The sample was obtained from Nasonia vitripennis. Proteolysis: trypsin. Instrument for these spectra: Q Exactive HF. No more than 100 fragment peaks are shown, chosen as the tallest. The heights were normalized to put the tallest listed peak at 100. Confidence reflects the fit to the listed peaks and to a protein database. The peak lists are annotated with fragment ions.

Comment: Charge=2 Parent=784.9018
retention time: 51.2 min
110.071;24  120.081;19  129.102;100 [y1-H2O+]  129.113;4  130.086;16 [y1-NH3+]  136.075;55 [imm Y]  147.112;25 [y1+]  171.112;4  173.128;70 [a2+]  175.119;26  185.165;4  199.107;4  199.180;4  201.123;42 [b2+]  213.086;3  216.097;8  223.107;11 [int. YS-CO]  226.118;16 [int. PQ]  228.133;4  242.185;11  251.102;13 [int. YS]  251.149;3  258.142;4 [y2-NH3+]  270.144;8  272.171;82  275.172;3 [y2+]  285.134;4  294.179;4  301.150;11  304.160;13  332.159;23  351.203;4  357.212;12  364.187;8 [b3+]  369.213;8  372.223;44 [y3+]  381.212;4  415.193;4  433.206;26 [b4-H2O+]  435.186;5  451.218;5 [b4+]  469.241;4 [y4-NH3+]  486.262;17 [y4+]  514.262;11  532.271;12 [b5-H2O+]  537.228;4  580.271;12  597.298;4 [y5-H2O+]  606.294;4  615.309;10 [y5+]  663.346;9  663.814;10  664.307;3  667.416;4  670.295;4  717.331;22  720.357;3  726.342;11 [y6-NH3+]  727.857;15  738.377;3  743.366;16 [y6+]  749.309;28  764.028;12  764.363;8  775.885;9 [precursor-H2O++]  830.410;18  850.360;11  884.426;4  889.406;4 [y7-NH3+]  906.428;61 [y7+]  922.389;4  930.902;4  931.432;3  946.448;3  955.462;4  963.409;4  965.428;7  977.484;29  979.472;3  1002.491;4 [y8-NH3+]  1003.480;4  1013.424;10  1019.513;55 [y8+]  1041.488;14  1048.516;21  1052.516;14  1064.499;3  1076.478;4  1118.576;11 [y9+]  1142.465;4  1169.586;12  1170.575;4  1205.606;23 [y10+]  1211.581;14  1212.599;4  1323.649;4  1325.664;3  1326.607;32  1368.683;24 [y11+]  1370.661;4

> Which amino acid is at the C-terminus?
That is lysine (K).

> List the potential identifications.
TVYSVIYQENPQK (0.99)

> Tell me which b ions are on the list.
b2, b3 and b4.